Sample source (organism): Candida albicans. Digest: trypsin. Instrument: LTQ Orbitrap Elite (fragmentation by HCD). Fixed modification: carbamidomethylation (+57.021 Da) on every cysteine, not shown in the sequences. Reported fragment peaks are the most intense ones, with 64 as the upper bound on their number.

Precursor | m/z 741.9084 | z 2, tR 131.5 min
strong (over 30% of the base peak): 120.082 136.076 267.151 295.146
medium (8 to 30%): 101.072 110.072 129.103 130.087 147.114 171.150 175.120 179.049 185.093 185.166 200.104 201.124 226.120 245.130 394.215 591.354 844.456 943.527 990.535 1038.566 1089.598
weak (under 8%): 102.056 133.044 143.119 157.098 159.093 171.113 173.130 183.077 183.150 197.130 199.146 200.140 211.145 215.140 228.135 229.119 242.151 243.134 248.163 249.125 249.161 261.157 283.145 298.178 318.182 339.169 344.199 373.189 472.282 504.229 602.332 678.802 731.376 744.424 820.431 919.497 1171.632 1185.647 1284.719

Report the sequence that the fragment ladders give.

The precursor, m/z 741.9084 with charge state 2+, has neutral mass 1481.802 Da.

y ions: C-terminus first, starting mass water plus a proton (19.018):
y1 147.114: +128.096 = K
y2 248.163: +101.049 = T
y(n) 591.354: +343.191 = an unassigned stretch
y(n) 820.431: +229.077 = a gap that could be D + N
y(n) 919.497: +99.066 = V
y(n) 990.535: +71.038 = A
y(n) 1089.598: +99.063 = V
Difference between MH+ and the last y ion: 393.21 = an unassigned stretch

b series (read from the N-terminus; start 1.007, a proton):
b2 295.146: +294.139 = a gap consistent with F + F
b3 394.215: +99.069 = V

Partial sequence: [294.139 Da]VVAV[229.077 Da][343.191 Da]TK.

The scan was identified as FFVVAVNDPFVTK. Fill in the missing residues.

294.139 = FF (calculated 294.137)
229.077 = ND (calculated 229.070)
343.191 = PFV (calculated 343.190)
Calculated mass 1481.792 Da; observed 1481.802 Da.

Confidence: confident
Peak labels: 120.082 is imm. F, 295.146 is b_2, 267.151 is a_2, 591.354 is y_5, 129.103 is y_1-18, 147.114 is y_1, 394.215 is b_3, 990.535 is y_9, 130.087 is y_1-17, 1089.598 is y_10, 820.431 is y_7, 1171.632 is y_11-17, 344.199 is PFV internal, 919.497 is y_8, 248.163 is y_2
Probably co-isolated: AQLDLVIEALNER (2+, m/z 742.41): 175.120 is y_1, 200.104 is b_2, 602.332 is y_5, 731.376 is y_6, 844.456 is y_7, 943.527 is y_8, 1284.719 is y_11